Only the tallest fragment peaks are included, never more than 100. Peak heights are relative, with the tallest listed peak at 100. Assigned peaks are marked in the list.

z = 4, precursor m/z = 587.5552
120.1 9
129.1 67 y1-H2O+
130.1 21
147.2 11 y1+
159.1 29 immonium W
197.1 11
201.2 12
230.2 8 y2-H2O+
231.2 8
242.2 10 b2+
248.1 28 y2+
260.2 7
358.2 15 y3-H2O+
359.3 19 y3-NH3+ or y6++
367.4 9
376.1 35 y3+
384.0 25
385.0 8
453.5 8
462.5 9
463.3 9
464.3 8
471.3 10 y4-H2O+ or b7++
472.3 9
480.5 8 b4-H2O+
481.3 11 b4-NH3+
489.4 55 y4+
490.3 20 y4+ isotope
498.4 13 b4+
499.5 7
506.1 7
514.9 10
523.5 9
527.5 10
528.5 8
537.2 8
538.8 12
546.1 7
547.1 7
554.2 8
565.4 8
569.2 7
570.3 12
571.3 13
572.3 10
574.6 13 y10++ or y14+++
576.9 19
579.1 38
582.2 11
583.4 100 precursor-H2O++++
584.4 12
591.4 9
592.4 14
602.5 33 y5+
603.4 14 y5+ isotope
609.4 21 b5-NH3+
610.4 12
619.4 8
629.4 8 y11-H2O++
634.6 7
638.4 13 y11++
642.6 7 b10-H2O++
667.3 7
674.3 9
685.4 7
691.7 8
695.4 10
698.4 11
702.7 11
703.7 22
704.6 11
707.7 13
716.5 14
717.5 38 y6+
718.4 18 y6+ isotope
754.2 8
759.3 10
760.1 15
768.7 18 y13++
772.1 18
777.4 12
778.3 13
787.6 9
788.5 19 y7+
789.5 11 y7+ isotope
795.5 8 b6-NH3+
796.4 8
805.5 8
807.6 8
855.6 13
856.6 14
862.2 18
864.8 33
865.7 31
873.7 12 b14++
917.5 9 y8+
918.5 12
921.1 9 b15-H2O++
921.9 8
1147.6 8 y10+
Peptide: QLKQQWEMKTEEADLLQTK
Chance of being right: 99%
Lower-ranked matches: -
PTMs: none | Formula: C102H167N27O34S | Monoisotopic mass: 2346.1889 Da | Precursor mass error: +1.2 ppm | Cleavages seen: 13 of 18 | Organism: Homo sapiens | Neutral mass: 2346.192 Da | Stretches of unproven order: Q1-L2, K3-Q4, Q5-W6, E7-M8, T10-E11

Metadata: Species: Homo sapiens. Immunoprecipitated proteins digested on beads; peptides on PepMap C18 trap and 50 cm PepMap C18 column, 4-32% ACN 90 min gradient; Orbitrap Fusion or Fusion Lumos, HCD fragmentation, ion-trap MS2, data-dependent acquisition. The sample: extract: on-bead tryptic digest of immunoprecipitate; method: Orbitrap Fusion. The digestion used trypsin. Dissociation method: HCD. Fragments were measured at unit resolution, so match them within 0.5 m/z.